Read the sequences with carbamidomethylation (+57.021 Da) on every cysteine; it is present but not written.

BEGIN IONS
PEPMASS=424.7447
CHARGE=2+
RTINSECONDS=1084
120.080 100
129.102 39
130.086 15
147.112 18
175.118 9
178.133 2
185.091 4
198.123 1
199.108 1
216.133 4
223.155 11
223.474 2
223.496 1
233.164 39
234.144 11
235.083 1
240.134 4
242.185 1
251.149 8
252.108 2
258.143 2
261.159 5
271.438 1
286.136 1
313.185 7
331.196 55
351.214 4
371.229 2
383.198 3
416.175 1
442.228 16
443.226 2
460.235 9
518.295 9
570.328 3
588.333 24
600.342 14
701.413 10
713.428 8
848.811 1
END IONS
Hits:
  FLKEPSK - 0.99
Modifications: none
Formula: C40H65N9O11
Calculated monoisotopic mass: 847.4804 Da
Precursor mass error: -6.5 ppm
Backbone bonds with an ion: 6 of 6
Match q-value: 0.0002
Species: Mus musculus
What each peak is: 120.080 (imm(F)); 129.102 (y(1)-H2O); 130.086 (y(1)-NH3); 147.112 (y(1)); 185.091 (PS internal); 216.133 (y(2)-H2O); 233.164 (a(2)); 234.144 (y(2)); 240.134 (KE-H2O internal); 242.185 (LK internal); 258.143 (KE internal); 261.159 (b(2)); 313.185 (y(3)-H2O); 331.196 (y(3)); 351.214 (y(6)^2); 371.229 (LKE internal); 442.228 (y(4)-H2O); 460.235 (y(4)); 518.295 (b(4)); 570.328 (y(5)-H2O); 588.333 (y(5)); 701.413 (y(6))

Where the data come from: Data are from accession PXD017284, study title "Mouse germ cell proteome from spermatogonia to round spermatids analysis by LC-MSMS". Taxon: Mus musculus. Recorded for this sample: material: male germ cells; fraction: fraction 4. Proteins were digested with trypsin. MS/MS on Q Exactive HF, fragmentation by HCD.